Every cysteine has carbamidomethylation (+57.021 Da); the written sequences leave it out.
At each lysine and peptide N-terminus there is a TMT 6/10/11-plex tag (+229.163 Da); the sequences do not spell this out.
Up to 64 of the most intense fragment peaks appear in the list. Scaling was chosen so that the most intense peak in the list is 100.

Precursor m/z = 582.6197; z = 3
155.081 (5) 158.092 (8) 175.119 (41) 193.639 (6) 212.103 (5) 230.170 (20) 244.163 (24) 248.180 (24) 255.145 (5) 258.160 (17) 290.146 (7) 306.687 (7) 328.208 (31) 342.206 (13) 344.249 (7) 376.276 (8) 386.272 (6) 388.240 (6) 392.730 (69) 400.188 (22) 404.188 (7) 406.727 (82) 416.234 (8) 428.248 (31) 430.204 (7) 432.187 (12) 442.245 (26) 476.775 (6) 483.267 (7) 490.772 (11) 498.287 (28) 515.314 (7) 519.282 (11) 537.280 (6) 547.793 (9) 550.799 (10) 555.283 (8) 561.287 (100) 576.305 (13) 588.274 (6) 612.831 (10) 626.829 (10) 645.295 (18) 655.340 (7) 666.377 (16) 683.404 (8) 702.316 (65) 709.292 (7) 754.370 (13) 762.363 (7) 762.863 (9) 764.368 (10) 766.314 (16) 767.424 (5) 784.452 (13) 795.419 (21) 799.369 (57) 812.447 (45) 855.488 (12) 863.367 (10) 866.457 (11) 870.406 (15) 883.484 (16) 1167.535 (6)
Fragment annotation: 175.119 -> y1, 290.146 -> y2, 709.292 -> y7, 766.314 -> y8, 863.367 -> y9, 432.187 -> y9^2+, 386.272 -> b1, 193.639 -> b1^2+, 515.314 -> b2, 258.160 -> b2^2+, 306.687 -> b3^2+, 683.404 -> b4, 342.206 -> b4^2+, 812.447 -> b5, 406.727 -> b5^2+, 883.484 -> b6, 442.245 -> b6^2+, 490.772 -> b7^2+, 519.282 -> b8^2+, 547.793 -> b9^2+, 576.305 -> b10^2+, 626.829 -> b11^2+, 655.340 -> b12^2+, 158.092 -> y1-NH3, 430.204 -> y4-CH4SO, 588.274 -> y6-CH4SO, 645.295 -> y7-CH4SO, 702.316 -> y8-CH4SO, 799.369 -> y9-CH4SO, 400.188 -> y9-CH4SO^2+, 870.406 -> y10-CH4SO, 1167.535 -> y13-CH4SO, 498.287 -> b2-NH3, 666.377 -> b4-NH3, 795.419 -> b5-NH3, 866.457 -> b6-NH3, 784.452 -> a5, 855.488 -> a6, 561.287 -> parent-CH4SO^3+, 155.081 -> internal PG, 212.103 -> internal PGG, 230.170 -> intact tag
Top candidate: REPAEAPGGGTGM[Oxidation]DR
Estimated probability: 99%
Chemical formula: C67[13C]4H117N22[15N]O26S
Theoretical neutral mass: 1744.8365 Da
Precursor mass error: +0.4 ppm
Explained intensity: 73%
Backbone bonds with an ion: 14 of 14
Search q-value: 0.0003
Protein: Scaffold attachment factor B1 (Safb, O88453)
Location: 317-331
Residues whose order the peaks leave open: none

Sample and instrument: Sample organism: Rattus norvegicus. Conditions of this sample: material: whole brain. The protease here was trypsin. Instrument and fragmentation method: Orbitrap Fusion, HCD.